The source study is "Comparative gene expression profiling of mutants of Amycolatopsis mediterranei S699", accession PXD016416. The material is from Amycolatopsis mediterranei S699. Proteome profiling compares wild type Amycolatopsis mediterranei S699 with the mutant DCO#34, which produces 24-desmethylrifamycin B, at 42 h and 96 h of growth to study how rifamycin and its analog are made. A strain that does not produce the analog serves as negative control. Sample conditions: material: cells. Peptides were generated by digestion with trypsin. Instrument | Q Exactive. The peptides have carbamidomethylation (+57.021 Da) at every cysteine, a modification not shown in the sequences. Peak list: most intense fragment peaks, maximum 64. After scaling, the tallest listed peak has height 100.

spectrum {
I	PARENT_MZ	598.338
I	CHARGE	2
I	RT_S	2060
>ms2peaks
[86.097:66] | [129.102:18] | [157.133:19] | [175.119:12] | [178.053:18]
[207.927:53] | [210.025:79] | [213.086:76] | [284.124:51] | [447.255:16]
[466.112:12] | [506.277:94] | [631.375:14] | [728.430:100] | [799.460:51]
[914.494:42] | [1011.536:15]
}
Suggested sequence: LAPDAPALTAAGK, 99%
PTMs: none
Chemical formula: C53H90N14O17
Calculated mass: 1194.6608 Da
Matched intensity: 76%
Cleavages seen: 6 of 12
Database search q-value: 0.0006
Source protein: Amino acid adenylation domain-containing protein (RAM_32025, A0A9R0UBM1)
Location: 154-166
Order not fixed by the main ion series: L1-A2, A7-L8, T9-K13
Interpreted peaks: y5 447.255, y7 631.375, y8 728.430, y9 799.460, y10 914.494, y11 1011.536, y11^2+ 506.277, y1-H2O 129.102, a2 157.133, int PD 213.086, int APD 284.124, imm L/I 86.097